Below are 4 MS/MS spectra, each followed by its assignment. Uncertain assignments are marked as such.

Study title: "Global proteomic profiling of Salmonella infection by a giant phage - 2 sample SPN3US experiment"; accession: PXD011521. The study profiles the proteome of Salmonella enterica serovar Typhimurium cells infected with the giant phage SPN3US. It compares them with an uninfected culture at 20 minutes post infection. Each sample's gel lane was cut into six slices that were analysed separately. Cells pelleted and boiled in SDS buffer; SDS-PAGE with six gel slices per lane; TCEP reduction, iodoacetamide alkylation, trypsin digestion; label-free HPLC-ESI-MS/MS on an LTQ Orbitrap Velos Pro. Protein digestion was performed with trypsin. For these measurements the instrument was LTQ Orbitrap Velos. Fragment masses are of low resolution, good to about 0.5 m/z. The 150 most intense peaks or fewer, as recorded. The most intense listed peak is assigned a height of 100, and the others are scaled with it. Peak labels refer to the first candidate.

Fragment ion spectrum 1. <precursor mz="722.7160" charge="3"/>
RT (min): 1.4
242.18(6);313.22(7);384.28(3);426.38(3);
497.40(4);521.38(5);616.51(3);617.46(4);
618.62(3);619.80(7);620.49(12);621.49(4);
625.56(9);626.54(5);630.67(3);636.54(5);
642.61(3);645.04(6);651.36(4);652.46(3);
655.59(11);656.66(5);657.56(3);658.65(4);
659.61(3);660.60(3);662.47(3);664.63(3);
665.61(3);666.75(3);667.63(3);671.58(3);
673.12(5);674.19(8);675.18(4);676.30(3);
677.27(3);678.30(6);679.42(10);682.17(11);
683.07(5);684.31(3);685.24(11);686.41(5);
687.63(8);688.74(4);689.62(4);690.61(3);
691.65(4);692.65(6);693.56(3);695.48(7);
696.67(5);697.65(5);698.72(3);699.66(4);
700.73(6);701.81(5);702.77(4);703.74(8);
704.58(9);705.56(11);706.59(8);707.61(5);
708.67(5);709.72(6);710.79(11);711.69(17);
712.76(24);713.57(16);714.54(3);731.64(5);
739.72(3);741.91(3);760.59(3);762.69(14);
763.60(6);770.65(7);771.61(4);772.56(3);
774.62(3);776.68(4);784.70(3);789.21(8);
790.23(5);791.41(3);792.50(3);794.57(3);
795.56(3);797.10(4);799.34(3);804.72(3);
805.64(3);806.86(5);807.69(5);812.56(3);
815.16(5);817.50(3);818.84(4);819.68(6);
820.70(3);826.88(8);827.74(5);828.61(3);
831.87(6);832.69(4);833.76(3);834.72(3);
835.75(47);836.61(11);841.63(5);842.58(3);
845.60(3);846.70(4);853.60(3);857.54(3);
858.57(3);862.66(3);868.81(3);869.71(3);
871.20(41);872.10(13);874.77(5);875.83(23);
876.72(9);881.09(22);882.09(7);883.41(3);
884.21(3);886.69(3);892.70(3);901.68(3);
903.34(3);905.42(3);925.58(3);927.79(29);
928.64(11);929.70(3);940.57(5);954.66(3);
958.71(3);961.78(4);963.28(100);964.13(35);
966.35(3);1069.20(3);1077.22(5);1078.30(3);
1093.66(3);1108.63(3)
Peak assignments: 883.41 y8, 655.59 y13 2+, 711.69 y14 2+, 835.75 y16 2+, 871.20 y17 2+, 927.79 y18 2+, 963.28 y19 2+, 685.24 y20 3+, 242.18 b2, 313.22 b3, 497.40 b5, 857.54 b8
Putative peptide: IQALAGW[Trp->Kynurenin]IAGQIGADVNHATR
Confidence: 85%
Chemical formula: C94H152N30O29; Cleavages seen: 8 of 20; Order not shown by the fragments: G6-W7, A9-G13, A14-R21

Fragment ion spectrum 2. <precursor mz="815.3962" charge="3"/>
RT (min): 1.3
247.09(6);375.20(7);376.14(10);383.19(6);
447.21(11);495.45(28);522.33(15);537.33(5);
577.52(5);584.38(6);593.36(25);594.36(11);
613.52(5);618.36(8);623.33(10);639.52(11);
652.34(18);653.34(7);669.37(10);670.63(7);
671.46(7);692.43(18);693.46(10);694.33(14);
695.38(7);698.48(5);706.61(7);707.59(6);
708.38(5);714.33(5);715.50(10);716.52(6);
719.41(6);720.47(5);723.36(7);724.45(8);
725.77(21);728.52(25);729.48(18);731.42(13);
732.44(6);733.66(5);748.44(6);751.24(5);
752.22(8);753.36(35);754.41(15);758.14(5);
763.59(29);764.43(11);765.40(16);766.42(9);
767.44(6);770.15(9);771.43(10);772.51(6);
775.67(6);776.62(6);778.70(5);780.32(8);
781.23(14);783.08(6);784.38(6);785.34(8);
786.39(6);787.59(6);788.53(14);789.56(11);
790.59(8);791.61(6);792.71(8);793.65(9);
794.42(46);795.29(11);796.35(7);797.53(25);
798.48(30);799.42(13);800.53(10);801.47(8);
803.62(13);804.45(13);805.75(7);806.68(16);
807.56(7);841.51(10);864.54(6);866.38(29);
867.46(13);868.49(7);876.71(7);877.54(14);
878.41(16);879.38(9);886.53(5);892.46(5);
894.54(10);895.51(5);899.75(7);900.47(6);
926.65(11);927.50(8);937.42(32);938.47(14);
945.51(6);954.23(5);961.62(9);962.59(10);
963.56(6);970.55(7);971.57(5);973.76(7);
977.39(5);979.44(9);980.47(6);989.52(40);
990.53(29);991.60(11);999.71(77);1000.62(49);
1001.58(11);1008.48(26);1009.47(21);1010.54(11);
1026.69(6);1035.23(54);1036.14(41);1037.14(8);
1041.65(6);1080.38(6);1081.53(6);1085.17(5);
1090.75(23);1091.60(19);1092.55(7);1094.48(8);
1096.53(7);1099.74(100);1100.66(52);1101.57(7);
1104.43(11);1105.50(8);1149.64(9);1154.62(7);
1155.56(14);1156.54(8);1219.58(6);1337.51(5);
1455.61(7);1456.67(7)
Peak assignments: 375.20 y3, 522.33 y4, 593.36 y5, 692.43 y6, 763.59 y7, 892.46 y8, 989.52 y9, 495.45 y9 2+, 1104.43 y10, 1219.58 y11, 894.54 y16 2+, 999.71 y18 2+, 1035.23 y19 2+, 1099.74 y20 2+, 247.09 b2, 376.14 b3, 447.21 b4, 1154.62 b10, 613.52 b11 2+, 1455.61 b13, 728.52 b13 2+, 841.51 b15 2+, 926.65 b17 2+, 1085.17 b20 2+, 594.36 y5 isotope, 693.46 y6 isotope, 764.43 y7 isotope, 990.53 y9 isotope, 1105.50 y10 isotope, 1456.67 b13 isotope
Putative peptide: M[Oxidation]VQ[Deamidated]APIFHVNADDPEAVAFVTR
Confidence: 95%
Chemical formula: C109H166N28O34S; Cleavages seen: 15 of 21; Order not shown by the fragments: M1-V2, P5-I6, F7-N10, T21-R22

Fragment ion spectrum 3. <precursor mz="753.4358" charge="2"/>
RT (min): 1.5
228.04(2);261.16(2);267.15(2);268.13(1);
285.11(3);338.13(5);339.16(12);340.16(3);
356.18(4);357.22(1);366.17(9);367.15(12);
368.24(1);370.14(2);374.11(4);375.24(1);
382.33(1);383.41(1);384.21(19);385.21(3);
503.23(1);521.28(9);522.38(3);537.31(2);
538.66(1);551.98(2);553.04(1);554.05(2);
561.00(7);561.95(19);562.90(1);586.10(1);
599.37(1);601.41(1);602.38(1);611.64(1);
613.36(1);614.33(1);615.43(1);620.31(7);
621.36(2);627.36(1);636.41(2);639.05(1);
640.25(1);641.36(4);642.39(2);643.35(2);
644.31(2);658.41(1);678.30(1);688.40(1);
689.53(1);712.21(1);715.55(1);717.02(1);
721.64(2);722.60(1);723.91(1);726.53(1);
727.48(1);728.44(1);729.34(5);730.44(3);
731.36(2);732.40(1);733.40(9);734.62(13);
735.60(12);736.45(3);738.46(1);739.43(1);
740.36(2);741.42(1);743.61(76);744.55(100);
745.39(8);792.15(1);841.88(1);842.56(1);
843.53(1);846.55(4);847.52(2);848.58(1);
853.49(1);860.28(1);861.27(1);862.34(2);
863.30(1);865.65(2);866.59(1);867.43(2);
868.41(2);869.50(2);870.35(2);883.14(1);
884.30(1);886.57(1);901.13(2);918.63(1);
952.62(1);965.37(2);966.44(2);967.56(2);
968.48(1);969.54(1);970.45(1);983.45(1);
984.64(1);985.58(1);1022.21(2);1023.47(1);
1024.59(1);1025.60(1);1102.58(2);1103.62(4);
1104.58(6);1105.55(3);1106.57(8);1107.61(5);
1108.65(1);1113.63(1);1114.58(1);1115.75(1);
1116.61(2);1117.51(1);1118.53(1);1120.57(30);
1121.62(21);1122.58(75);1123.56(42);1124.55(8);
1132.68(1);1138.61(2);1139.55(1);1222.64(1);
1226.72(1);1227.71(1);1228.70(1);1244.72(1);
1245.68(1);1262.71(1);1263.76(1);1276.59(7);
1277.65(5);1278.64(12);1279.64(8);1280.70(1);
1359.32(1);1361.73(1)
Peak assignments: none made
Putative peptide: no reliable match

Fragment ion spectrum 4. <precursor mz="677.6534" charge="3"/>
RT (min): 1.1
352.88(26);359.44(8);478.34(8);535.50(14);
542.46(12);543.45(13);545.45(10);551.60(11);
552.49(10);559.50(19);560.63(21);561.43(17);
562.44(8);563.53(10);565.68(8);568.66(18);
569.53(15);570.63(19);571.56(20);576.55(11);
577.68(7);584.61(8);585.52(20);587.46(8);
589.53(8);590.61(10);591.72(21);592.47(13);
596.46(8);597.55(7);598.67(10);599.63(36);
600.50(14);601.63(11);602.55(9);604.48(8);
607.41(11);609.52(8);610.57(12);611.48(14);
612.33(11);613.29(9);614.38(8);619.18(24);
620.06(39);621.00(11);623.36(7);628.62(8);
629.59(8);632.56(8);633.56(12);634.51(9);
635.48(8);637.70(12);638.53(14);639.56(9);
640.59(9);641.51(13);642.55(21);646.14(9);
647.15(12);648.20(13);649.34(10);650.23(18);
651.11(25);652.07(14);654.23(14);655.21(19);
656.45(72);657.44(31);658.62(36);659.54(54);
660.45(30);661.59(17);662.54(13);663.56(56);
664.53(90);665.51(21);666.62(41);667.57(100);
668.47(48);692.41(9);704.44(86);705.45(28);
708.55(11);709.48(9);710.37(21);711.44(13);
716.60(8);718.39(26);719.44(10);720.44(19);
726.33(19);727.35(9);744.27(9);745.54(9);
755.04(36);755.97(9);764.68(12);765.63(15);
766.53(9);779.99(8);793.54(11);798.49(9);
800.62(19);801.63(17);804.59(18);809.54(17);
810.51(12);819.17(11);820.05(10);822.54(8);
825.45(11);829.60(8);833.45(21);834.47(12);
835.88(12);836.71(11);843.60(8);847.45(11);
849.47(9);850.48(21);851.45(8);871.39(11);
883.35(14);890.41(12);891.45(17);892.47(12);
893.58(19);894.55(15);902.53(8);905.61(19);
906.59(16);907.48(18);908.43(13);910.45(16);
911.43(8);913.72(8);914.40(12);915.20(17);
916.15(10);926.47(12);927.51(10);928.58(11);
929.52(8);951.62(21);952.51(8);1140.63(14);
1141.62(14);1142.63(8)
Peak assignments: 478.34 y4, 607.41 y5, 704.44 y6, 833.45 y7, 883.35 b9, 543.45 b10 2+, 599.63 b11 2+, 664.53 b12 2+, 705.45 y6 isotope, 834.47 y7 isotope
Putative peptide: AGDDAARPEW[Oxidation]LEPEFGVR
Confidence: 70%
Other contenders: AGDDAARP[Oxidation]EWLEPEFGVR (5%)
The fragments leave the site open.